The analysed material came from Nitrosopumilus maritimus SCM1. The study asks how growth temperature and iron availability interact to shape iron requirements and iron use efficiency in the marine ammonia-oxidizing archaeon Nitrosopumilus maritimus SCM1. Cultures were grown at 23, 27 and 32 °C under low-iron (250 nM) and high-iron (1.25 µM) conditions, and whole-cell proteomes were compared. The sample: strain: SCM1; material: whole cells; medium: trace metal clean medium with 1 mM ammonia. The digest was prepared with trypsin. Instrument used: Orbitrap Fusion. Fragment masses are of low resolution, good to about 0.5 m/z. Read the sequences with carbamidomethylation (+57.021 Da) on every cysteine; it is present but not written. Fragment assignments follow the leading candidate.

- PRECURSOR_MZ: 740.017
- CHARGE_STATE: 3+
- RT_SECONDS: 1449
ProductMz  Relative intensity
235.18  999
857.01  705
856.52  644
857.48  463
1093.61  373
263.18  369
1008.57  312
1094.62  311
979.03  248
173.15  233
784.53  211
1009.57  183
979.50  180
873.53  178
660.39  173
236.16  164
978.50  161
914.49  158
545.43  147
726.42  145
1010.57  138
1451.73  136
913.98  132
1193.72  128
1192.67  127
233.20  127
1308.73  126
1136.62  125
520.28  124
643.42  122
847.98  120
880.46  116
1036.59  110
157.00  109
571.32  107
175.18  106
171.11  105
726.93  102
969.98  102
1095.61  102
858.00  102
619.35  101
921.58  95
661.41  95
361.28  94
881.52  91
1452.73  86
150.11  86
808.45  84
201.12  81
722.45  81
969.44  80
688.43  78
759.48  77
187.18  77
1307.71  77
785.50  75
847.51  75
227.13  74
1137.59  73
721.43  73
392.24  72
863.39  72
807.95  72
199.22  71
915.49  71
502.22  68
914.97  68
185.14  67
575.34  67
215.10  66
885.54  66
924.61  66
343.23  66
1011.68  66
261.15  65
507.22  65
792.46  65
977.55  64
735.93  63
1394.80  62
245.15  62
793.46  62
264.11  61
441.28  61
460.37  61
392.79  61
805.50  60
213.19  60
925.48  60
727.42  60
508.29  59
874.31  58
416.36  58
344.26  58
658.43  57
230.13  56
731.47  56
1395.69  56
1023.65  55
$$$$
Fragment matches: y(1) (175.18) | a(2) (235.18) | b(2)-H2O (245.15) | b(2) (263.18) | b(3) (392.24) | y(3) (416.36) | b(4) (507.22) | y(4) (545.43) | y(15)+++ (571.32) | y(5)-NH3 (643.42) | y(5) (660.39) | y(5) M+1 (661.41) | b(13)-H2O++ (721.43) | y(13)++ (726.42) | y(6) (759.48) | y(14)++ (807.95) | y(15)++ (856.52) | y(7) (873.53) | y(16)++ (913.98) | y(17)++ (978.50) | y(8) (1036.59) | y(9) (1093.61) | y(9) M+1 (1094.62) | y(10) (1192.67) | y(11) (1307.71) | y(12) (1394.80) | y(12) M+1 (1395.69) | y(13) (1451.73) | y(13) M+1 (1452.73)
Putative peptide: YVEDPYGSDVGYNVDEIKR, probability 99%
PTMs: none
Chemical formula: C98H144N24O35
Explained intensity: 40%
Cleavages seen: 16 of 18
Protein match: Uncharacterized protein (Nmar_0630, A9A397)
Species: Nitrosopumilus maritimus
Order not fixed by the main ion series: Y1-V2, I17-K18